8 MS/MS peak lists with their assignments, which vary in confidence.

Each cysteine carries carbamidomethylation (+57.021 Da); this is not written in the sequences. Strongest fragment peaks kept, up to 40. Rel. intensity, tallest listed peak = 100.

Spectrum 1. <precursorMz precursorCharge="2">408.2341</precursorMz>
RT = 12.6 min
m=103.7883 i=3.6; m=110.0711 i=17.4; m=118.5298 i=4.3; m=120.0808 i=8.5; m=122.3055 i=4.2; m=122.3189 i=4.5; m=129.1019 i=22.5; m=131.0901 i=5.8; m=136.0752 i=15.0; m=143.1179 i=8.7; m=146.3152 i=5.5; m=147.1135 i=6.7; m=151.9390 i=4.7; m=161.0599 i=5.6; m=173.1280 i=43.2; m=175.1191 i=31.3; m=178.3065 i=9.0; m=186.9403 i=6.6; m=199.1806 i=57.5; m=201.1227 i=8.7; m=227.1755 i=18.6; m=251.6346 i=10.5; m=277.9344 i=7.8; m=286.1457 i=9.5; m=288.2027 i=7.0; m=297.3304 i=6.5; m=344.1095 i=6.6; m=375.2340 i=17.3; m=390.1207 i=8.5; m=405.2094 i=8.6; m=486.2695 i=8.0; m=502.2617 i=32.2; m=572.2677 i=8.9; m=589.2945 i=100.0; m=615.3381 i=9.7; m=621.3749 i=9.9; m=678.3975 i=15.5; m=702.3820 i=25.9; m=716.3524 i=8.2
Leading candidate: LLSPTER - 85%
Peaks accounted for:
  173.1280 int(LS-CO)
  175.1191 y1
  199.1806 a2
  201.1227 int(LS)
  227.1755 b2
  251.6346 y4++
  405.2094 y3
  502.2617 y4
  572.2677 y5-NH3
  589.2945 y5
  702.3820 y6

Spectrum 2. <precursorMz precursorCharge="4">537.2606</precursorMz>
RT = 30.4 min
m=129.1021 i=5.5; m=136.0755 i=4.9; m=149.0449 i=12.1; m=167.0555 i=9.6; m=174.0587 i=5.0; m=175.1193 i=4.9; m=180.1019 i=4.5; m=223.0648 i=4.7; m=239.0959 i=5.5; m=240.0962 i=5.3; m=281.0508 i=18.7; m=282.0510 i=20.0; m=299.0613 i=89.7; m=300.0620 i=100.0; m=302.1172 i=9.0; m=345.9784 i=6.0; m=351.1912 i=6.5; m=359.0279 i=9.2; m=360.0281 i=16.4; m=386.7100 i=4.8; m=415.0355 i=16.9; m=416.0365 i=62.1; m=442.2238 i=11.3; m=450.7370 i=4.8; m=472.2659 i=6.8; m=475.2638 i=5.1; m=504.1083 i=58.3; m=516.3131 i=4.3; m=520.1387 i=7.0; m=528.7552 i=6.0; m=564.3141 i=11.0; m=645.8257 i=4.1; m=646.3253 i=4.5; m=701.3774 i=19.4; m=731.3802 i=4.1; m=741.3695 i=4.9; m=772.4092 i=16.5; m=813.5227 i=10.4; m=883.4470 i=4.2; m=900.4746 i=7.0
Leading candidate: no reliable match

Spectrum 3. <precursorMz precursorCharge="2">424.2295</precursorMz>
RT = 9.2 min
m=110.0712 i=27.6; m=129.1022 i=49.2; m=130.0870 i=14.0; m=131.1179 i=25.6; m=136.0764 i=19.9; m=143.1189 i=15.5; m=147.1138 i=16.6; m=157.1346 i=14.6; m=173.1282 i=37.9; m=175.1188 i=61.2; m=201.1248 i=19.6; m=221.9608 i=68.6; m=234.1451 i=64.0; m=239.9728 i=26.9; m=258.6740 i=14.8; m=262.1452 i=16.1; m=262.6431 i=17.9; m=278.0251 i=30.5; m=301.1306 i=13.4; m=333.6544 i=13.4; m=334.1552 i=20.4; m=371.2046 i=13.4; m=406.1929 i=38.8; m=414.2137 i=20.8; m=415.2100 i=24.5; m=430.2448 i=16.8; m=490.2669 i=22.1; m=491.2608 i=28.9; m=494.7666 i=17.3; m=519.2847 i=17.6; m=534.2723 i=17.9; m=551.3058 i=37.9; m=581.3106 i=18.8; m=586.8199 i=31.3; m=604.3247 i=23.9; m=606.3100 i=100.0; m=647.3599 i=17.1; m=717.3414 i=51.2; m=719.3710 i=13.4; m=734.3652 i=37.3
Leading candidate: IQSLGDSK - 95%
Peaks accounted for:
  129.1022 y1-H2O
  130.0870 y1-NH3
  147.1138 y1
  234.1451 y2
  406.1929 y4
  519.2847 y5
  606.3100 y6
  717.3414 y7-NH3
  734.3652 y7

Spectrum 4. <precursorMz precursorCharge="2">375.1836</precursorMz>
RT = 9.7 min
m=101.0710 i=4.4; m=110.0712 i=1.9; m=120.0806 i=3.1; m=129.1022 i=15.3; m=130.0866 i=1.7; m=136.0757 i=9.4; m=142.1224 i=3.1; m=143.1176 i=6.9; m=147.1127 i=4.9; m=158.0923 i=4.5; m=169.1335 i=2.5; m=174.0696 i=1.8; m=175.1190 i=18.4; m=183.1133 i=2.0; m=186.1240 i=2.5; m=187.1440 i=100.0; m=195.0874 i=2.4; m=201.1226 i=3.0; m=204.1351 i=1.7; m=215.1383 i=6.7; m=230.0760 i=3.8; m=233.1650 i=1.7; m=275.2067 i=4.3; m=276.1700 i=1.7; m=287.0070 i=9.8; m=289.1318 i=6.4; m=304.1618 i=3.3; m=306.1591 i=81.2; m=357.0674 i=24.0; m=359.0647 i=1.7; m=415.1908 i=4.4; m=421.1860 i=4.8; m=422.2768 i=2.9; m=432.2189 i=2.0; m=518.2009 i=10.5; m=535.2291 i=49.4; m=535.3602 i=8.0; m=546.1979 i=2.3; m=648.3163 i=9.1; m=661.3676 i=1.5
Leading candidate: unknown

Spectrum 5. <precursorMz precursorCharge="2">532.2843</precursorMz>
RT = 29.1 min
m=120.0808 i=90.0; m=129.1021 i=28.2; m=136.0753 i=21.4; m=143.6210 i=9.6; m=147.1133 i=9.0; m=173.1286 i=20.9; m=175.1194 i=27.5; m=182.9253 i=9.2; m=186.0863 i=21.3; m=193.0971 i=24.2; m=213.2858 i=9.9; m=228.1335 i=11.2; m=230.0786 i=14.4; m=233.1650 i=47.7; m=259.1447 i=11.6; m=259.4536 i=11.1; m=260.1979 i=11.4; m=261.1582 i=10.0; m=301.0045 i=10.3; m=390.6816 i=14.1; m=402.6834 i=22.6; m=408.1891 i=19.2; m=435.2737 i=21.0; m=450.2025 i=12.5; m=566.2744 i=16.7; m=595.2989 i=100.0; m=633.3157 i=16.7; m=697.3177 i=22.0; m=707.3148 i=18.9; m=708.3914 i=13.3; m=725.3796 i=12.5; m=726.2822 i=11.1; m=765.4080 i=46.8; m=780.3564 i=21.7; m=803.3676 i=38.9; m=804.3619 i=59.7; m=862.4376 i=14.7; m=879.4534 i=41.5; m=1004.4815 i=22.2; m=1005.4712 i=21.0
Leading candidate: no confident match

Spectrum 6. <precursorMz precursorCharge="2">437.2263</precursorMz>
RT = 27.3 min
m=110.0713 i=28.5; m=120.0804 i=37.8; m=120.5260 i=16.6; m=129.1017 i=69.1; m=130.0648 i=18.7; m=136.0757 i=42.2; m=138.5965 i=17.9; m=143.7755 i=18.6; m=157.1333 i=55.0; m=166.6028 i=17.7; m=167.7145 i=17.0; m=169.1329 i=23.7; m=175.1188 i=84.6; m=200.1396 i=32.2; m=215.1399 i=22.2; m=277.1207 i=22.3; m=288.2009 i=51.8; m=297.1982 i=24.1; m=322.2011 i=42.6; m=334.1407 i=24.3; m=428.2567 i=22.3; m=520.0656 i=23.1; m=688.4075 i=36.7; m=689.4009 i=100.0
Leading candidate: not identified

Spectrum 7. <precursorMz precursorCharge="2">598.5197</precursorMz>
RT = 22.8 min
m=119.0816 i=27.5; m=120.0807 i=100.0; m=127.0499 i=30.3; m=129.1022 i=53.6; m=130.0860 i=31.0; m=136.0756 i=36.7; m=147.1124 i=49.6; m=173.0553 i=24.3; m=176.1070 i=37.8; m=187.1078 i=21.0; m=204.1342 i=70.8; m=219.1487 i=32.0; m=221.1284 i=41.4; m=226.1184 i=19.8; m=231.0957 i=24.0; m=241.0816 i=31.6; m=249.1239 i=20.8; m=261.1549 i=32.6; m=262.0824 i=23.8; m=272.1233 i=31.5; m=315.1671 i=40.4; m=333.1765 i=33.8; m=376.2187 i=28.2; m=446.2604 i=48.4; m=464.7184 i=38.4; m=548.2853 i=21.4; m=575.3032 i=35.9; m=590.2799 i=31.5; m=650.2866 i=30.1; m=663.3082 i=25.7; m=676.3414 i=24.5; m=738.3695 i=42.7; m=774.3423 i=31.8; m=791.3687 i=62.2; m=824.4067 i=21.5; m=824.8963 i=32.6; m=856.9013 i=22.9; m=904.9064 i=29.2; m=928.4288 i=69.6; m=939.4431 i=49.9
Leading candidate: no peptide assigned

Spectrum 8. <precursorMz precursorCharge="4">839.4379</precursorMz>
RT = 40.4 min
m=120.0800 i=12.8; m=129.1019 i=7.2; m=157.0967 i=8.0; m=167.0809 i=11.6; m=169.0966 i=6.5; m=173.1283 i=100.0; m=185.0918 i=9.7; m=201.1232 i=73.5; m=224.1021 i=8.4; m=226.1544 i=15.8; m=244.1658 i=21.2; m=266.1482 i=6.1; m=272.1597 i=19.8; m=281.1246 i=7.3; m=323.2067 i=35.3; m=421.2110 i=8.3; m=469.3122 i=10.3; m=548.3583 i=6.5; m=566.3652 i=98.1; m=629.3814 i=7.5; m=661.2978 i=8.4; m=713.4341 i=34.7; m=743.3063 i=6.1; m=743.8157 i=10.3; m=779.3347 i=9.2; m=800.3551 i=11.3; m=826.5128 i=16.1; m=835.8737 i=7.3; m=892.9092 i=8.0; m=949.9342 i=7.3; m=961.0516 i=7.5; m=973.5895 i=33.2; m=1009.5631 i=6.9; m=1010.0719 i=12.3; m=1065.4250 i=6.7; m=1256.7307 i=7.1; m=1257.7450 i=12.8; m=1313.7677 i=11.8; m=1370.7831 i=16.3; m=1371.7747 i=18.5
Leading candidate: no confident match

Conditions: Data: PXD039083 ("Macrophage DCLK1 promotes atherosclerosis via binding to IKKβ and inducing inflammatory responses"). Derived from Homo sapiens. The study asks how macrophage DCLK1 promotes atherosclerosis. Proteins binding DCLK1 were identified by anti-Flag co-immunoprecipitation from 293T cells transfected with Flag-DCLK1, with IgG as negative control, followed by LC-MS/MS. Experimental condition: strain: HEK293T; material: cell lysate immunoprecipitate; genotype: Flag-DCLK1 overexpression; extract: co-immunoprecipitation. Proteins were proteolysed with trypsin. The peptide ions were fragmented by HCD; the mass spectrometer was Q Exactive Plus.